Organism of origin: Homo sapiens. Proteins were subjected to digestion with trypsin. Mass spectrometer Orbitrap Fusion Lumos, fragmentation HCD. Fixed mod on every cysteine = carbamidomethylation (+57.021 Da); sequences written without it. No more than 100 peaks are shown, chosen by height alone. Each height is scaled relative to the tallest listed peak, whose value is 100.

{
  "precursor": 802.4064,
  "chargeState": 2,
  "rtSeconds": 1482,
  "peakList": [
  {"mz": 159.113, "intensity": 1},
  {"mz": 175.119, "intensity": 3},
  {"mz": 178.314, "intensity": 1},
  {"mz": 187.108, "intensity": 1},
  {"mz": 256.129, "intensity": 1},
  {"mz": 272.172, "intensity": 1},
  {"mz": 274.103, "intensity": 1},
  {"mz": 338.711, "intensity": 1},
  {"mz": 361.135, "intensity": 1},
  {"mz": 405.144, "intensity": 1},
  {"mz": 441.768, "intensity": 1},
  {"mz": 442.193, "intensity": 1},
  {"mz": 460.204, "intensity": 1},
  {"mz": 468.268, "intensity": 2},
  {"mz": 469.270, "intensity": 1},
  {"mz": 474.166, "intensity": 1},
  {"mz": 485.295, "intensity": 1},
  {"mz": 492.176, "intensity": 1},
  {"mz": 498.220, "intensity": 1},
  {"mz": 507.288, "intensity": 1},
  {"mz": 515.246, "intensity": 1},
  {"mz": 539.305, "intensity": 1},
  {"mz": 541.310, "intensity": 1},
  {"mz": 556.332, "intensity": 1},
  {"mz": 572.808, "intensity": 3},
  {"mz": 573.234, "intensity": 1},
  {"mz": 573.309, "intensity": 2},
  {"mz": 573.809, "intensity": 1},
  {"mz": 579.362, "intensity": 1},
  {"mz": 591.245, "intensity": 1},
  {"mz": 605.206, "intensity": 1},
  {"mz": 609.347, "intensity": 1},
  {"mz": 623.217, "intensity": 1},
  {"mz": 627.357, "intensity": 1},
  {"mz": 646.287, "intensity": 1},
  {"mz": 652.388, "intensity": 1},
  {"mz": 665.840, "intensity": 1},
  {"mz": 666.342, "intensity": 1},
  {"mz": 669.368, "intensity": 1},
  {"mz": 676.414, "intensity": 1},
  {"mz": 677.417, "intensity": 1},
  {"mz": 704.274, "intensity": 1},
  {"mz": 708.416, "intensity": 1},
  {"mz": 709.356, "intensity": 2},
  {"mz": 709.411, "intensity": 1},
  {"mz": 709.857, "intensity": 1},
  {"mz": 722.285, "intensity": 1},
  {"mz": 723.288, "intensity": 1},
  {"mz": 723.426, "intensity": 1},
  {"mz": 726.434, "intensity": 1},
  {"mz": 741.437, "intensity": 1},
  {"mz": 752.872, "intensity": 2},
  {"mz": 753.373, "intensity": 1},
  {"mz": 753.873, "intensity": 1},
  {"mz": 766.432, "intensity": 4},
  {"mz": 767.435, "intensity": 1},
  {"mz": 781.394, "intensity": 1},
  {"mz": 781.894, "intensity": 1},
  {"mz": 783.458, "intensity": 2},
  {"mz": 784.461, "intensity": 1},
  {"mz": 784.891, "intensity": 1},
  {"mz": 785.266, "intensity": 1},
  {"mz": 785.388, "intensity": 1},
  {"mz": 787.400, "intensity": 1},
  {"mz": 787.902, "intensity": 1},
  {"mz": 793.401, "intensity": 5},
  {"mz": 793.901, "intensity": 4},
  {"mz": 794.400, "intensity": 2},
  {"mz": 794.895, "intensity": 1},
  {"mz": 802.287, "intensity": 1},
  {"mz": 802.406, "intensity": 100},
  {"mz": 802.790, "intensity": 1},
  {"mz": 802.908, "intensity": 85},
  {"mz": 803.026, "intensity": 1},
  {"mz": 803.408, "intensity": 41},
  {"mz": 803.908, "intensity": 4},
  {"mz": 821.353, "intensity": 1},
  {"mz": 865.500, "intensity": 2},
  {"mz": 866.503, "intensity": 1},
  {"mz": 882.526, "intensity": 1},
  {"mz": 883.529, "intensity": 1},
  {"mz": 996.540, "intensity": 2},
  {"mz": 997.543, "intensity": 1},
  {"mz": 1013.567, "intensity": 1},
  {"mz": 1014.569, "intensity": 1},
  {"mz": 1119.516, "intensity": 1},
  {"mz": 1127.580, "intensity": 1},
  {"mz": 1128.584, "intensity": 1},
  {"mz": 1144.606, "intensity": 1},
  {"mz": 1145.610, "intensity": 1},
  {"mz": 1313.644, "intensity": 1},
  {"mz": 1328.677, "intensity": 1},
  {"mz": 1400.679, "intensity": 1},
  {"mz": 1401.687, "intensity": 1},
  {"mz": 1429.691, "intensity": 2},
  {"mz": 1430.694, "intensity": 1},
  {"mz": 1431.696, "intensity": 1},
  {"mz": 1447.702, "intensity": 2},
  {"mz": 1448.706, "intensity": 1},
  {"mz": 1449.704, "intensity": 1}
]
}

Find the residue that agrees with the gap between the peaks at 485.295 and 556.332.
Here the gap is 71.037, a match for alanine (A) with its residue mass of 71.037.

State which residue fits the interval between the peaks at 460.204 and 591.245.
Observed difference: 131.041. Matching residue: methionine (M). Residue mass: 131.040.

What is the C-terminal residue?
R (arginine).

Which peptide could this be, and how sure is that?
1) VSSGEMMVGGLAPGRR [confident, 99%]

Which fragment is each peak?
159.113 -> a2, 175.119 -> y1, 187.108 -> b2, 256.129 -> b3-H2O, 274.103 -> internal SGE, 361.135 -> internal SSGE, 405.144 -> internal SGEM, 441.768 -> y9 2+, 442.193 -> b5-H2O, 460.204 -> b5, 468.268 -> y4-NH3, 469.270 -> y4-NH3 isotope, 485.295 -> y4, 507.288 -> y10 2+, 539.305 -> y5-NH3, 556.332 -> y5, 572.808 -> y11 2+, 573.234 -> b6-H2O, 573.309 -> y11 2+ isotope, 573.809 -> y11 2+ 2nd isotope, 591.245 -> b6, 652.388 -> y6-NH3, 665.840 -> y13 2+, 666.342 -> y13 2+ isotope, 704.274 -> b7-H2O, 709.356 -> y14 2+, 709.411 -> y7-NH3, 709.857 -> y14 2+ isotope, 722.285 -> b7, 723.288 -> b7 isotope, 726.434 -> y7, 752.872 -> y15 2+, 753.373 -> y15 2+ isotope, 753.873 -> y15 2+ 2nd isotope, 766.432 -> y8-NH3, 767.435 -> y8-NH3 isotope, 783.458 -> y8, 784.461 -> y8 isotope, 793.401 -> parent-H2O 2+, 793.901 -> parent-H2O 2+ isotope, 794.400 -> parent-H2O 2+ 2nd isotope, 794.895 -> parent-H2O 2+ 3rd isotope, 802.406 -> parent 2+, 802.908 -> parent 2+ isotope, 803.408 -> parent 2+ 2nd isotope, 803.908 -> parent 2+ 3rd isotope, 821.353 -> b8, 865.500 -> y9-NH3, 866.503 -> y9-NH3 isotope, 882.526 -> y9, 883.529 -> y9 isotope, 996.540 -> y10-NH3, 997.543 -> y10-NH3 isotope, 1013.567 -> y10, 1014.569 -> y10 isotope, 1119.516 -> b12, 1127.580 -> y11-NH3, 1128.584 -> y11-NH3 isotope, 1144.606 -> y11, 1145.610 -> y11 isotope, 1313.644 -> y13-NH3, 1400.679 -> y14-NH3, 1401.687 -> y14-NH3 isotope, 1429.691 -> b15, 1430.694 -> b15 isotope, 1431.696 -> b15 2nd isotope

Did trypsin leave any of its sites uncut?
The enzyme failed to cut after R15, giving a count of 1.